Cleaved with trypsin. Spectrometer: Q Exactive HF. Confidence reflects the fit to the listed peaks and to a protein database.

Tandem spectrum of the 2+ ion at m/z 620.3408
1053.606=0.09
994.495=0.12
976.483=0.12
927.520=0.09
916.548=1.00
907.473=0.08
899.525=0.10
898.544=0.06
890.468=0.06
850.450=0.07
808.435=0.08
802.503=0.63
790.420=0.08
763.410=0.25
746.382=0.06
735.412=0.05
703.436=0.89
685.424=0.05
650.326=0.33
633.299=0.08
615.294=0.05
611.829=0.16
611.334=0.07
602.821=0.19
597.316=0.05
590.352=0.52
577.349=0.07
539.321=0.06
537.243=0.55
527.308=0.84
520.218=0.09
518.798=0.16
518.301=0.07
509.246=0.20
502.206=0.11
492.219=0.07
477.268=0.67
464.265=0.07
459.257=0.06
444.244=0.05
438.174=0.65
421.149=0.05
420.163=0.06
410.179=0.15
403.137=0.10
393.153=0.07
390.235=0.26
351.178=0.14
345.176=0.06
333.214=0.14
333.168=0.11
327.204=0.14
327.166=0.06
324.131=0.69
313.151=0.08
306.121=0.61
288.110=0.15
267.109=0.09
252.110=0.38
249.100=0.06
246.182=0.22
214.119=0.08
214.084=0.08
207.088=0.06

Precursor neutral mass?
With 1.00728 as the proton mass, (m/z − 1.00728) × 2 = 1238.667 Da.

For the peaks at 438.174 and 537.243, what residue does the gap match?
The residue mass of valine (V) is 99.068, which matches the gap of 99.069.

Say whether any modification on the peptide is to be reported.
The answer is no.

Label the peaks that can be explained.
246.182 is y2, 333.214 is y3, 390.235 is y4, 477.268 is y5, 590.352 is y6, 703.436 is y7, 802.503 is y8, 916.548 is y9, 1053.606 is y10, 527.308 is y10^2+, 324.131 is b3, 438.174 is b4, 537.243 is b5, 650.326 is b6, 763.410 is b7, 850.450 is b8, 907.473 is b9, 994.495 is b10, 459.257 is y5-H2O, 685.424 is y7-H2O, 898.544 is y9-H2O, 899.525 is y9-NH3, 518.301 is y10-H2O^2+, 518.798 is y10-NH3^2+, 306.121 is b3-H2O, 420.163 is b4-H2O, 421.149 is b4-NH3, 520.218 is b5-NH3, 633.299 is b6-NH3, 746.382 is b7-NH3, 976.483 is b10-H2O, 410.179 is a4, 509.246 is a5, 735.412 is a7, 611.334 is p-H2O^2+, 611.829 is p-NH3^2+, 214.119 is int(NV), 249.100 is int(EH-H2O), 252.110 is int(HN), 267.109 is int(EH), 327.204 is int(NVL), 345.176 is int(LSGS), 351.178 is int(HNV), 464.265 is int(HNVL)

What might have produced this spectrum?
{"GEHNVLLSGSVK": "near certain, 99%"}

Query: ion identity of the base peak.
The peak at m/z 916.548 is the ion y9, which here means the last 9 residues (NVLLSGSVK), charge 1+.

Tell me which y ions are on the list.
y2, y3, y4, y5, y6, y7, y8, y9 and y10.

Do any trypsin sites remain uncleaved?
No missed cleavages.